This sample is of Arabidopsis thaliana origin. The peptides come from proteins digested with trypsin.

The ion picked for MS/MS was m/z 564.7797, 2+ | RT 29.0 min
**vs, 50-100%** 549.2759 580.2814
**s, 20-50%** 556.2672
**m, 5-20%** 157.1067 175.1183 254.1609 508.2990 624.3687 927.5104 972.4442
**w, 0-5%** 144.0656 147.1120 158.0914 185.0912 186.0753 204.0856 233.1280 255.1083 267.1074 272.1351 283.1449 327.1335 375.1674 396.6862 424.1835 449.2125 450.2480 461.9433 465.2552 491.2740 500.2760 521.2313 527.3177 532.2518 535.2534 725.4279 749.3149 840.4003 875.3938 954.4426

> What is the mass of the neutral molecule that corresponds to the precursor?
1127.545 Da, the result of (m/z minus 1.00728) times 2.

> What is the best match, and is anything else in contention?
RPGPGDPYNR
Match confidence: almost certain, 99%
Also possible: none close

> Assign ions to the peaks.
y4 at 549.2759, b6 at 580.2814, prec-NH3++ at 556.2672, y9 at 972.4442, y1 at 175.1183, b2 at 254.1609, y1-H2O at 157.1067, y4-NH3 at 532.2518, b8 at 840.4003, y8 at 875.3938, y2-NH3 at 272.1351, y1-NH3 at 158.0914, internal-PGPGD at 424.1835, b9 at 954.4426, internal-PYN at 375.1674, internal-PGPGDP at 521.2313, b5 at 465.2552, b5++ at 233.1280

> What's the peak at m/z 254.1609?
The annotation at m/z 254.1609 is b2, which stands for the first 2 residues (RP), charge 1+.

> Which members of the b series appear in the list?
b2, b5, b6, b8 and b9.

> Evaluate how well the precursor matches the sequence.
Error in ppm: -2.1 (calculated m/z 564.7809).

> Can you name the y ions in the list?
y1, y4, y8 and y9.